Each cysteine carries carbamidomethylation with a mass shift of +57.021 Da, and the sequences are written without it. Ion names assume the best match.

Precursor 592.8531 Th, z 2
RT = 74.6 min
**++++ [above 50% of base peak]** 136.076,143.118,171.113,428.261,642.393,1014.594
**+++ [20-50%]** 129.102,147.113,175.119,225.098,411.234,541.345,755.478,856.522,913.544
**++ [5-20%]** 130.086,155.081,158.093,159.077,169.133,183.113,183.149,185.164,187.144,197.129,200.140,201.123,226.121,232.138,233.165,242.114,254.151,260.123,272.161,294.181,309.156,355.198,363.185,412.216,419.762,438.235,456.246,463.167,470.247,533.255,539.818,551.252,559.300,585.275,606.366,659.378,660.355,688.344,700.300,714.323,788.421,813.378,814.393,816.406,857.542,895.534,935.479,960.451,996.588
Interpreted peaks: 143.118 is a(2); 158.093 is y(1)-NH3; 159.077 is TG internal; 169.133 is PV-CO internal; 171.113 is b(2); 175.119 is y(1); 183.113 is VT-H2O internal; 197.129 is PV internal; 201.123 is VT internal; 232.138 is y(2); 242.114 is TGT-H2O internal; 254.151 is b(3)-H2O; 260.123 is TGT internal; 272.161 is b(3); 411.234 is y(4)-NH3; 412.216 is b(5)-H2O; 419.762 is y(8)-H2O(2+); 428.261 is y(4); 541.345 is y(5); 642.393 is y(6); 755.478 is y(7); 856.522 is y(8); 895.534 is y(9)-H2O; 913.544 is y(9); 996.588 is y(10)-H2O; 1014.594 is y(10)
Proposed peptide: AVTGTLTIPVGR 99%
Formula: C52H93N15O16; Cleavages seen: 9 of 11; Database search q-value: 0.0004; Species: Cupriavidus metallidurans; Measured neutral mass: 1183.692 Da; Peptide ends: one end was not made by the enzyme

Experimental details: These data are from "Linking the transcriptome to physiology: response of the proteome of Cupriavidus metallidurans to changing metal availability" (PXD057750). The analysed material came from Cupriavidus metallidurans CH34. Sample details: medium: Tris-buffered mineral salt medium with sodium gluconate. Protease used: trypsin. Instrument used: Orbitrap Exploris 480. Fragmentation used: HCD.